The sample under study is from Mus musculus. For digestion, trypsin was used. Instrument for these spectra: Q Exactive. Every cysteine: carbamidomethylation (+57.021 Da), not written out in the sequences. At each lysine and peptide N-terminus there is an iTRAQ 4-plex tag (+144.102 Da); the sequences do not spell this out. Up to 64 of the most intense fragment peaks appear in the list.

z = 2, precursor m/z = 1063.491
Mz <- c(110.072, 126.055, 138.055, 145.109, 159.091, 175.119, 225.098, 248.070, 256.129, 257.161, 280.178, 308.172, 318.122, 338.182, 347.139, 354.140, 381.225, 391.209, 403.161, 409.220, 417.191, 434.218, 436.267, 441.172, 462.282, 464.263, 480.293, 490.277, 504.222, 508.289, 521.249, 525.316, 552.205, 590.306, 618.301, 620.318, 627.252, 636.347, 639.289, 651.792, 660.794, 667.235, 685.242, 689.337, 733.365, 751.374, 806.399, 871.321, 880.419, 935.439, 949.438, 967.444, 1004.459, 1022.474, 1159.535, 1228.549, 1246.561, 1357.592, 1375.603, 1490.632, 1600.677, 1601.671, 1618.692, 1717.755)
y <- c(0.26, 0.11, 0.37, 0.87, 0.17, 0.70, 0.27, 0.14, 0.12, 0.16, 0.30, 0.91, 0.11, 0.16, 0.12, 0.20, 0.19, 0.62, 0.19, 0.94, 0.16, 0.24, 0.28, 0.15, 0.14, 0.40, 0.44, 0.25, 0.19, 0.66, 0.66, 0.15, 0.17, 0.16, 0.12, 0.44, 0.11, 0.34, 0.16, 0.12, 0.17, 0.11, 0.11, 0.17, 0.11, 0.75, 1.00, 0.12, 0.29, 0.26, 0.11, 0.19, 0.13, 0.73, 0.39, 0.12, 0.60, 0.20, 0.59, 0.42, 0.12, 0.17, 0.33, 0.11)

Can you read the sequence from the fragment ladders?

A precursor at m/z 1063.491 with charge 2+ means a neutral mass of 2124.967 Da.

Take water plus a proton (19.018) as the start and read the y series from the C-terminus:
y1 175.119: +156.101 = R
y3 434.218: +259.099 = possibly C(+57.02) + V, or M + Q (order not shown)
y4 521.249: +87.031 = S
y5 620.318: +99.069 = V
y6 806.399: +186.081 = W
y7 935.439: +129.040 = E
y8 1022.474: +87.035 = S
y9 1159.535: +137.061 = H
y10 1246.561: +87.026 = S
y11 1375.603: +129.042 = E
y12 1490.632: +115.029 = D
y13 1618.692: +128.060 = Q
y14 1717.755: +99.063 = V
Delta (MH+ - last y): 408.22 = possibly T + Y, after taking off the terminal +144.10 (order not shown)

Take a proton (1.007) as the start and read the b series from the N-terminus:
b1 308.172: +307.165 = Y with the terminal +144.10
b2 409.220: +101.048 = T
b3 508.289: +99.069 = V
b4 636.347: +128.058 = Q
b5 751.374: +115.027 = D
b6 880.419: +129.045 = E
b7 967.444: +87.025 = S

Result: YTVQDESHSEWVS[gap 259.099]R, incomplete where a mass is shown.

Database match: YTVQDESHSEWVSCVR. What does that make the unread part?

259.099 = C[Carbamidomethyl]V (calculated 259.099)
Calculated mass 2124.966 Da; observed 2124.967 Da.

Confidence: 99%
Ion assignments:
immonium H 110.072
intact tag 145.109
immonium W 159.091
y1+ 175.119
int SH 225.098
int SC 248.070
y2-NH3+ 257.161
a1+ 280.178
b1+ 308.172
int VSC 347.139
int ESH 354.140
a2+ 381.225
b2-H2O+ 391.209
int SEW 403.161
b2+ 409.220
y3-NH3+ 417.191
y3+ 434.218
int ESHS 441.172
a3+ 480.293
b3-H2O+ 490.277
y4-NH3+ 504.222
b3+ 508.289
y4+ 521.249
y5+ 620.318
b4+ 636.347
b10-H2O++ 651.792
b10++ 660.794
b5-H2O+ 733.365
b5+ 751.374
y6+ 806.399
b6+ 880.419
y7+ 935.439
b7-H2O+ 949.438
b7+ 967.444
y8-H2O+ 1004.459
y8+ 1022.474
y9+ 1159.535
y10-H2O+ 1228.549
y10+ 1246.561
y11-H2O+ 1357.592
y11+ 1375.603
y12+ 1490.632
y13-H2O+ 1600.677
y13-NH3+ 1601.671
y13+ 1618.692
y14+ 1717.755